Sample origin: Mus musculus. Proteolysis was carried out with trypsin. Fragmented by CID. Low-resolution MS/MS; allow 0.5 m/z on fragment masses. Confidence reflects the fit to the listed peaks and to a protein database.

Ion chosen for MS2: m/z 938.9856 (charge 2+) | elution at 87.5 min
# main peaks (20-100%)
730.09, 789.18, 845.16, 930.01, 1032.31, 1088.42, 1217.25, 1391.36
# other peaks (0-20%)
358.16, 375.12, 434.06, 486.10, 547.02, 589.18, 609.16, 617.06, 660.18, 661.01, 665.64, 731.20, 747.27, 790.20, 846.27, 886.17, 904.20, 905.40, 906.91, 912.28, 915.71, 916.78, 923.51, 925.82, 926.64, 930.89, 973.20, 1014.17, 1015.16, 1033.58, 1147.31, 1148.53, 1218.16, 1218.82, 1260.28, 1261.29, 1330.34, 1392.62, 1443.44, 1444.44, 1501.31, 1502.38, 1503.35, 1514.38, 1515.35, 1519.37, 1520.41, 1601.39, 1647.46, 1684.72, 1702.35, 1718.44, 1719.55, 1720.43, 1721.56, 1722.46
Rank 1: (+229.16)-QQMLDQDELLASTR
Probability correct: 99%
Modifications: a TMT 6/10/11-plex tag on the N-terminus
Elemental formula: C75[13C]4H134N21[15N]O28S
Calculated monoisotopic mass: 1875.9563 Da
Explained intensity: 84%
Bond coverage: 12 of 13
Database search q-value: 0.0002
Measured neutral mass: 1875.957 Da
Ion assignments: 358.16: b1 | 434.06: y4 | 486.10: b2 | 547.02: y5 | 589.18: a3 | 617.06: b3 | 660.18: y6 | 661.01: y6 isotope | 730.09: b4 | 731.20: b4 isotope | 789.18: y7 | 790.20: y7 isotope | 845.16: b5 | 846.27: b5 isotope | 886.17: y8-H2O | 904.20: y8 | 930.01: parent-H2O++ | 973.20: b6 | 1014.17: y9-H2O | 1015.16: y9-NH3 | 1032.31: y9 | 1088.42: b7 | 1147.31: y10 | 1217.25: b8 | 1218.16: b8 isotope | 1260.28: y11 | 1261.29: y11 isotope | 1330.34: b9 | 1391.36: y12 | 1443.44: b10 | 1444.44: b10 isotope | 1502.38: y13-NH3 | 1503.35: y13-NH3 isotope | 1514.38: b11 | 1515.35: b11 isotope | 1519.37: y13 | 1520.41: y13 isotope | 1601.39: b12 | 1684.72: b13-H2O